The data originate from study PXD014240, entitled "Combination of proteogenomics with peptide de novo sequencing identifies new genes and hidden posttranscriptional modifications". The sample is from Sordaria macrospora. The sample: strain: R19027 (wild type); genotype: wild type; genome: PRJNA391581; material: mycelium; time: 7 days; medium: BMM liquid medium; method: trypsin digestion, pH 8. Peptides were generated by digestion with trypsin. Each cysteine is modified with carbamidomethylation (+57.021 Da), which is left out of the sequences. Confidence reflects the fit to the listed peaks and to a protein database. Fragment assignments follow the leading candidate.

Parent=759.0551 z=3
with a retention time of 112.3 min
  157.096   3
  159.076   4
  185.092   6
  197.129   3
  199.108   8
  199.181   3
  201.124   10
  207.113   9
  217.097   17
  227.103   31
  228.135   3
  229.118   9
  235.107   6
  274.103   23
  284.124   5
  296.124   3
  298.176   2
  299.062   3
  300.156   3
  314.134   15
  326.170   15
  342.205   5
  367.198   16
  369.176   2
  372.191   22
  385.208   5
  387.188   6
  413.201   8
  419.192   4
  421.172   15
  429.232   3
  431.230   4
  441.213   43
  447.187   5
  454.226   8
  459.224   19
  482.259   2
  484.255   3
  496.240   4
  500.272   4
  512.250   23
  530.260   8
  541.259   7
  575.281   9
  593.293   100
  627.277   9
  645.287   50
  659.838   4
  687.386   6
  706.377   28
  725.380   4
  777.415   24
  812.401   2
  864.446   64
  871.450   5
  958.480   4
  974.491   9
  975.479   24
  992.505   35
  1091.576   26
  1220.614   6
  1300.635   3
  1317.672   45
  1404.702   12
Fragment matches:
mz,ion
367.20,y3
496.24,y4
593.29,y5
706.38,y6
777.42,y7
864.45,y8
992.51,y9
1091.58,y10
1220.61,y11
1317.67,y12
1404.70,y13
372.19,b3
459.22,b4
530.26,b5
645.29,b6
871.45,b8
958.48,b9
575.28,y5-H2O
974.49,y9-H2O
975.48,y9-NH3
1300.64,y12-NH3
207.11,b2-H2O
441.21,b4-H2O
512.25,b5-H2O
627.28,b6-H2O
197.13,a2
431.23,a4
157.10,int. SP-CO
159.08,int. SA
185.09,int. SP
199.11,int. PE-CO
201.12,int. LS
217.10,int. FS-H2O
227.10,int. PE
228.14,int. VQ
229.12,int. DL
235.11,int. FS
274.10,int. SAD
284.12,int. PEG
296.12,int. SPE-H2O
298.18,int. LSP
300.16,int. ADL
314.13,int. SPE
326.17,int. PEV
342.21,int. DLL
387.19,int. SADL
413.20,int. SPEV
421.17,int. FSAD
429.23,int. DLLS
447.19,int. PEGY
454.23,int. PEVQ
541.26,int. PEVQS
Sequence: [Glu->pyro-Glu]-ELFSADLLSPEVQSALPEGYK - 0.75
Observed mass: 2274.143 Da